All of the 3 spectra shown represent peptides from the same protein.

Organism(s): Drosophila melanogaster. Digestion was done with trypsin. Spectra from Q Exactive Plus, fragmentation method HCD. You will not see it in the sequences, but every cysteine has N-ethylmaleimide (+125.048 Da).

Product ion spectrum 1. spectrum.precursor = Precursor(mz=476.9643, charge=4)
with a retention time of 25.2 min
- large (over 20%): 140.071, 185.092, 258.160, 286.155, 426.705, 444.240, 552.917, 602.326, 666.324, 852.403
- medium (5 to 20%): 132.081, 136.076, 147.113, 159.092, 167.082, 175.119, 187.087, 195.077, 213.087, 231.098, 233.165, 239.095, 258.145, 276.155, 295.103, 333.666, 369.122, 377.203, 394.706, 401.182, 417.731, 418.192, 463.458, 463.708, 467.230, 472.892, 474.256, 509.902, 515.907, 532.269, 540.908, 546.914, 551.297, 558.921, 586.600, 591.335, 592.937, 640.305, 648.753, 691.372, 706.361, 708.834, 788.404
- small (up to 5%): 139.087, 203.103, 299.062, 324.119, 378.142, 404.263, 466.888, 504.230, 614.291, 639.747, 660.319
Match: ETEEHSENDKDLTTEK (0.99)
Annotation: y1 147.113, y2 276.155, y3 377.203, y5 591.335, y6 706.361, y7^2+ 417.731, y9^2+ 532.269, y11^2+ 640.305, y12^2+ 708.834, y12^3+ 472.892, y13^3+ 515.907, y14^3+ 558.921, b2 231.098, y2-H2O 258.145, b2-H2O 213.087, b11-H2O^2+ 648.753, a2 203.103
Another precursor seems to contribute: VWDM[Oxidation]TKR (2+), giving y1 175.119, b2 286.155, b3 401.182, y3 404.263, y4 551.297, y5 666.324, y6 852.403

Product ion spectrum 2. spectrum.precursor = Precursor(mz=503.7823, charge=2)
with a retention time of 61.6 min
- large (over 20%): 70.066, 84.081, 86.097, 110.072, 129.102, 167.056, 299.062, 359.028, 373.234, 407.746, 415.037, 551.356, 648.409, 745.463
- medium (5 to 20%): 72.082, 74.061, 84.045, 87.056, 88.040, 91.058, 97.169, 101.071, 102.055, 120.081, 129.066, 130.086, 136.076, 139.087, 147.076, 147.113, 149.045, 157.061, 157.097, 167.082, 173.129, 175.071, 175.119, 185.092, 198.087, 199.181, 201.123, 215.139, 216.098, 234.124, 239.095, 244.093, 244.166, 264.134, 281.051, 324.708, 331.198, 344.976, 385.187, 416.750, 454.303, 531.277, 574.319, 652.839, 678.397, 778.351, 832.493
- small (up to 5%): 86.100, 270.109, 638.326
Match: SSSPPPPLPK (0.99)
Annotation: y1 147.113, y2 244.166, y4 454.303, y5 551.356, y6 648.409, y6^2+ 324.708, y7 745.463, y7^2+ 373.234, y8 832.493, y8^2+ 416.750, b2 175.071, y1-H2O 129.102, y1-NH3 130.086, y8-H2O^2+ 407.746, b2-H2O 157.061, b3-H2O 244.093, a2 147.076, SP-CO internal 157.097, SP-H2O internal 167.082, SP internal 185.092, imm(P) 70.066, imm(K-NH3) 84.081, imm(L/I) 86.097

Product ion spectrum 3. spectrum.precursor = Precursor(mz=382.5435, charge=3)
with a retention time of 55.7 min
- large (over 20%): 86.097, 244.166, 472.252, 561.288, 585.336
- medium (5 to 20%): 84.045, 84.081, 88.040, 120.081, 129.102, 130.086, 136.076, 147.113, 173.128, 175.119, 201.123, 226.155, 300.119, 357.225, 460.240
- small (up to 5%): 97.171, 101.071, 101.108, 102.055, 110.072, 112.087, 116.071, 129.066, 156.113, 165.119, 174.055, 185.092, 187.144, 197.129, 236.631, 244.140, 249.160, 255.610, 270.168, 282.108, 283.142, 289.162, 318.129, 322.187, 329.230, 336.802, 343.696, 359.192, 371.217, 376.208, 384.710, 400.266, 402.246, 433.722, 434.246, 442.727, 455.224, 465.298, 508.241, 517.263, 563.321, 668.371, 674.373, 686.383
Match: RSIDITTDPK (0.99)
Annotation: y1 147.113, y2 244.166, y3 359.192, y4 460.240, y5 561.288, y6 674.373, b2 244.140, b3 357.225, b4 472.252, b4^2+ 236.631, b5 585.336, b6 686.383, b6^2+ 343.696, y1-H2O 129.102, y1-NH3 130.086, y2-H2O 226.155, b4-NH3 455.224, b6-H2O 668.371, b8-H2O^2+ 442.727, a3 329.230, SI-CO internal 173.128, SI internal 201.123, TTD-H2O internal 300.119, TTD internal 318.129, imm(K-NH3) 84.081, imm(L/I) 86.097, imm(D) 88.040, imm(K) 101.108, imm(R-NH3) 112.087

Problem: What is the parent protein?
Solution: A-kinase anchor protein 200 (Akap200, Q9VLL3).

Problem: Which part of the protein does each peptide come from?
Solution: RSIDITTDPK (8-17), ETEEHSENDKDLTTEK (64-79), SSSPPPPLPK (466-475).

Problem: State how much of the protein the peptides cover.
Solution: Residue count: 36 covered of 753 total (5%).